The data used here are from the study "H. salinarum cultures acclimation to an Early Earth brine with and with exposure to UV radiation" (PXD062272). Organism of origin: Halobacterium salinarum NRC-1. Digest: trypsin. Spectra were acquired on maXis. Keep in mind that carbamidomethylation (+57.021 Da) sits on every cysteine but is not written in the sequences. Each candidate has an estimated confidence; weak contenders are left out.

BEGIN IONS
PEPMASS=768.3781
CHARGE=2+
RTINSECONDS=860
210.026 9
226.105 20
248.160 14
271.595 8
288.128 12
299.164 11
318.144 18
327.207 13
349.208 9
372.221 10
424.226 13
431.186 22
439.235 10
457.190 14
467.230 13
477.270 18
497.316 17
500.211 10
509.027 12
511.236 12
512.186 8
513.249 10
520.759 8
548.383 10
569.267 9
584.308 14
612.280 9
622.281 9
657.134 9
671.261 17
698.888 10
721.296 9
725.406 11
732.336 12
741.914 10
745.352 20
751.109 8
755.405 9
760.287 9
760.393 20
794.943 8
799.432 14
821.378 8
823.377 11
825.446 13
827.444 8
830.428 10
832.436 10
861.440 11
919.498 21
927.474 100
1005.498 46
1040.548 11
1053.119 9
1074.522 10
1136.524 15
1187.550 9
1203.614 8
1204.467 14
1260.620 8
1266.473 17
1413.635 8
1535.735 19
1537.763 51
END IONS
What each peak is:
248.160	y2 +TK
349.208	y3 +T
477.270	y4 +Q
760.393	y6 +PW
861.440	y7 +T
1005.498	y9 +GS
1136.524	y10 +M
1187.550	b12
513.249	b6-H2O
Possible sequences:
  SGALAMGSTPWQTTK	near certain
Molecular formula: C66H106N18O22S; Theoretical neutral mass: 1534.7450 Da; Precursor mass error: -2.2 ppm; Bond coverage: 7 of 14; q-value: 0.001; Measured neutral mass: 1534.742 Da; Residues whose order the peaks leave open: S1-A5, G7-S8, P10-W11, T14-K15